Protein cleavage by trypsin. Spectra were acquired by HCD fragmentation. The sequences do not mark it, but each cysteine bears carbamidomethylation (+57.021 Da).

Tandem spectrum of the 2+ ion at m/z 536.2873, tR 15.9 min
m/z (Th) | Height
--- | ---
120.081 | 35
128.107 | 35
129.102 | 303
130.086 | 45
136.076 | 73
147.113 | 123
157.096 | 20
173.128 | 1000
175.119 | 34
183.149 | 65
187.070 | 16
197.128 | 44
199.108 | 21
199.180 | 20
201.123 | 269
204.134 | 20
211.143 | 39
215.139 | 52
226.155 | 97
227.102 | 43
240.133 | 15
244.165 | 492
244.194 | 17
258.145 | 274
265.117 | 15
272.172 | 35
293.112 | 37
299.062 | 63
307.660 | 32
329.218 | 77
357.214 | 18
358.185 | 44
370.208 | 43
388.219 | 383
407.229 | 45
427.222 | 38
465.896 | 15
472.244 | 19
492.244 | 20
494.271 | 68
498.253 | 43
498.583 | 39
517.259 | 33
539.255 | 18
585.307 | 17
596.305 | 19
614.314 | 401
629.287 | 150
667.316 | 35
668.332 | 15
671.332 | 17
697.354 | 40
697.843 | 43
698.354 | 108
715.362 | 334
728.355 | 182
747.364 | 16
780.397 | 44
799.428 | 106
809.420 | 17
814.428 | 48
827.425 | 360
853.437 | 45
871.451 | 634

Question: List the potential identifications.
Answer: SIGVTPEPSGK (confidence 99%)

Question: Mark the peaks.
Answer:
- a2, 173.128
- y9, 871.451
- y6, 614.314
- y4, 388.219
- y7, 715.362
- y1-H2O, 129.102
- b3, 258.145
- b2, 201.123
- y1, 147.113
- a4, 329.218
- y8, 814.428
- y1-NH3, 130.086
- y9-H2O, 853.437
- y7^2+, 358.185
- y4-H2O, 370.208
- PE internal, 227.102
- y7-H2O, 697.354
- y9-H2O^2+, 427.222
- y5, 517.259
- y6^2+, 307.660
- TP internal, 199.108
- GV internal, 157.096
- y2, 204.134
- y6-H2O, 596.305
- b4, 357.214
- b3-H2O, 240.133

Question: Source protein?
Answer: Large ribosomal subunit protein eL28 (RPL28, A0A2B4SHD2), residues 28 to 38.

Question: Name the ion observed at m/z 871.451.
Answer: Peak at m/z 871.451, assigned y9: the last 9 residues (GVTPEPSGK), charge 1+.